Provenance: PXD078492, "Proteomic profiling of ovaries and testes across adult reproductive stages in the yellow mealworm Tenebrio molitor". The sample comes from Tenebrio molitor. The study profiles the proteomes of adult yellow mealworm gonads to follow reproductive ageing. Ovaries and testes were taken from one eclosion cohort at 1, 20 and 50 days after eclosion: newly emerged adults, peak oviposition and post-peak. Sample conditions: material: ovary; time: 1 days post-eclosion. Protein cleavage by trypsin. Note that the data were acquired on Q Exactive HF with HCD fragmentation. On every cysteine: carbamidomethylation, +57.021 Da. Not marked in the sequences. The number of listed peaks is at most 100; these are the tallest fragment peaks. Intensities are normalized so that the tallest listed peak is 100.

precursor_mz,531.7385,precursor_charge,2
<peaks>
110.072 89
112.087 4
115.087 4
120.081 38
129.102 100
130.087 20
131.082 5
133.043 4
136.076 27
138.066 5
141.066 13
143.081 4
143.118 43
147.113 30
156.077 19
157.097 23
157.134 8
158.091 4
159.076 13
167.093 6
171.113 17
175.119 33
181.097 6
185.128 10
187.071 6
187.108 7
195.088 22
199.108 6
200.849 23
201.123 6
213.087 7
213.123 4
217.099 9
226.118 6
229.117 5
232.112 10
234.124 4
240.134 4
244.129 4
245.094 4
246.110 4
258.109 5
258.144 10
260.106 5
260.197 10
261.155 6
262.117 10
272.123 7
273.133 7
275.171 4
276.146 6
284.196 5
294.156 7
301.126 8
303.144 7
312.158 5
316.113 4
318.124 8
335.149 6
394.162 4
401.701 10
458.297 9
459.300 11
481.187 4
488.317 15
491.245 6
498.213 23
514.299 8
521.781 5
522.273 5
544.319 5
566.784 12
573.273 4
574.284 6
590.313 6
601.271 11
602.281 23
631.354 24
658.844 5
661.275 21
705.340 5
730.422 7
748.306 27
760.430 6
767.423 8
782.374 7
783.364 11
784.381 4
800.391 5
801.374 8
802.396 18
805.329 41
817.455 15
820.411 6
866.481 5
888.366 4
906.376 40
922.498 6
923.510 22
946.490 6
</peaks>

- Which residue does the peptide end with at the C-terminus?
  R = arginine.

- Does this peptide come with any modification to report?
  Negative.

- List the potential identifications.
  GVTGSYYCR
Confidence: 99%

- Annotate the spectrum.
  175.119 y1 | 335.149 y2 | 498.213 y3 | 661.275 y4 | 748.306 y5 | 805.329 y6 | 906.376 y7 | 157.097 b2 | 258.144 b3 | 158.091 y1-NH3 | 318.124 y2-NH3 | 481.187 y3-NH3 | 394.162 y6-H2O++ | 240.134 b3-H2O | 129.102 a2 | 246.110 internal TGS | 112.087 imm. R-NH3 | 133.043 imm. C(cam) | 136.076 imm. Y